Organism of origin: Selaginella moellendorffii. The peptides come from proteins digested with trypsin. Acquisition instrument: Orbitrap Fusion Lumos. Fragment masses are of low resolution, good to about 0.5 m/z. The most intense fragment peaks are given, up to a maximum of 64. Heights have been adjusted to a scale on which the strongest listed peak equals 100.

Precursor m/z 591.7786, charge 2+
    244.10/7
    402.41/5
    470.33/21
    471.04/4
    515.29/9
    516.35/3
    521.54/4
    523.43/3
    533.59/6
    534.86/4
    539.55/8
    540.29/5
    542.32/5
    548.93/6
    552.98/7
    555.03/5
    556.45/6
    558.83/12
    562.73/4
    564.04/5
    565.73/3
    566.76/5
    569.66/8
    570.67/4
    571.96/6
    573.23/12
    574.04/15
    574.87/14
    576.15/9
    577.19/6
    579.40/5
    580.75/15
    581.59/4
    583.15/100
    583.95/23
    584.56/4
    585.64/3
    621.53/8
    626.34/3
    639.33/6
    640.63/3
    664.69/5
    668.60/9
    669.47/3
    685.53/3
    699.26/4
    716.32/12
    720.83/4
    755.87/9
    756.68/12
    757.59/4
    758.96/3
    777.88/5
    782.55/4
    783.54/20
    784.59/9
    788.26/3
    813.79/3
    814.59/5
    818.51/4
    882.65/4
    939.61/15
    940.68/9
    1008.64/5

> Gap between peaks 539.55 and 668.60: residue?
Delta = 129.05; match: glutamate (E) (residue mass 129.04).

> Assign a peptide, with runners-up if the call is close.
  NEGVDEHGVAR [99%]

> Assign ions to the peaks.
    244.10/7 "b2"
    402.41/5 "y4"
    470.33/21 "y9^2"
    471.04/4 "?"
    515.29/9 "b5"
    516.35/3 "b5 isotope"
    521.54/4 "?"
    523.43/3 "?"
    533.59/6 "?"
    534.86/4 "?"
    539.55/8 "y5"
    540.29/5 "?"
    542.32/5 "?"
    548.93/6 "?"
    552.98/7 "?"
    555.03/5 "?"
    556.45/6 "?"
    558.83/12 "?"
    562.73/4 "?"
    564.04/5 "?"
    565.73/3 "?"
    566.76/5 "?"
    569.66/8 "?"
    570.67/4 "?"
    571.96/6 "?"
    573.23/12 "?"
    574.04/15 "?"
    574.87/14 "?"
    576.15/9 "?"
    577.19/6 "?"
    579.40/5 "?"
    580.75/15 "?"
    581.59/4 "?"
    583.15/100 "p-H2O^2"
    583.95/23 "?"
    584.56/4 "?"
    585.64/3 "?"
    621.53/8 "?"
    626.34/3 "b6-H2O"
    639.33/6 "?"
    640.63/3 "?"
    664.69/5 "?"
    668.60/9 "y6"
    669.47/3 "y6 isotope"
    685.53/3 "?"
    699.26/4 "?"
    716.32/12 "?"
    720.83/4 "?"
    755.87/9 "?"
    756.68/12 "?"
    757.59/4 "?"
    758.96/3 "?"
    777.88/5 "?"
    782.55/4 "?"
    783.54/20 "y7"
    784.59/9 "y7 isotope"
    788.26/3 "?"
    813.79/3 "?"
    814.59/5 "?"
    818.51/4 "?"
    882.65/4 "y8"
    939.61/15 "y9"
    940.68/9 "y9 isotope"
    1008.64/5 "b10"

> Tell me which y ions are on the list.
y4, y5, y6, y7, y8 and y9.

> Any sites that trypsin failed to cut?
Zero.

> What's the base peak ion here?
m/z 583.15: p-H2O^2, the whole peptide after loss of water.

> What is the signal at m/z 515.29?
You are looking at b5 at m/z 515.29, which corresponds to the first 5 residues (NEGVD), charge 1+.